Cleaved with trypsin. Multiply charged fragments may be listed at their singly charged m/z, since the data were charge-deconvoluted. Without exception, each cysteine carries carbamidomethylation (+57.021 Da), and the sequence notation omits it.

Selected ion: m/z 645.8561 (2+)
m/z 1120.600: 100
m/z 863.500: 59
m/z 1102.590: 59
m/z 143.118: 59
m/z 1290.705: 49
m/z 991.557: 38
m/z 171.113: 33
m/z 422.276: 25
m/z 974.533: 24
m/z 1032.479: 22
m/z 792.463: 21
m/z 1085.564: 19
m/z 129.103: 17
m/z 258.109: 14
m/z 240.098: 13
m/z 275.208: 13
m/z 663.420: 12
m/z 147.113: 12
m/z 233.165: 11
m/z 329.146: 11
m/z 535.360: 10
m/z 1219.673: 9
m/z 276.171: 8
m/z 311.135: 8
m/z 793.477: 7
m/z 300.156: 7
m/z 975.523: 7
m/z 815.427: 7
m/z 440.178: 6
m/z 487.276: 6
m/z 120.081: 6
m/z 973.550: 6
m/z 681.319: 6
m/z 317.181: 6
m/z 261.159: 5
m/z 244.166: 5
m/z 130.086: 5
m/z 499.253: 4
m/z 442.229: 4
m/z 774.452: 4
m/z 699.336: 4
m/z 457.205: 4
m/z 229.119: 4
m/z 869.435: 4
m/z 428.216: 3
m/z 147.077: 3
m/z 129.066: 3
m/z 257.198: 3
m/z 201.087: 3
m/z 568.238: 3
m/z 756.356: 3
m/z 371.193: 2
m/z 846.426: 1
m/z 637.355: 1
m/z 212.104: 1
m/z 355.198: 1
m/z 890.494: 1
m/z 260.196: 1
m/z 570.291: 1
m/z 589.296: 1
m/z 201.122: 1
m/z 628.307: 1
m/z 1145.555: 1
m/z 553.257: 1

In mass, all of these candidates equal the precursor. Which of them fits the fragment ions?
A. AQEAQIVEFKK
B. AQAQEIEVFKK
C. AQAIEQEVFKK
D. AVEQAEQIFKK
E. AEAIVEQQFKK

Best fit: D
Matching b and y ions: 6 for A, 5 for B, 5 for C, 16 for D and 6 for E.

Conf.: 0.99
Peak assignments: 1120.600 = y9; 863.500 = y7; 1102.590 = y9-H2O; 143.118 = a2; 1290.705 = parent; 991.557 = y8; 171.113 = b2; 422.276 = y3; 974.533 = y8-NH3; 792.463 = y6; 129.103 = y1-H2O; 258.109 = int. EQ; 240.098 = int. EQ-H2O; 275.208 = y2; 663.420 = y5; 147.113 = y1; 233.165 = int. IF-CO; 329.146 = int. EQA; 535.360 = y4; 1219.673 = y10; 276.171 = int. FK; 311.135 = int. EQA-H2O; 300.156 = b3; 487.276 = y8-H2O(2+); 120.081 = immonium F; 973.550 = y8-H2O; 261.159 = int. IF; 130.086 = y1-NH3; 499.253 = b5; 442.229 = int. AEQI; 774.452 = y6-H2O; 457.205 = int. QAEQ; 229.119 = int. VE; 869.435 = b8; 428.216 = b4; 257.198 = y2-H2O; 201.087 = int. AE; 756.356 = b7; 371.193 = int. EQI; 201.122 = int. VE-CO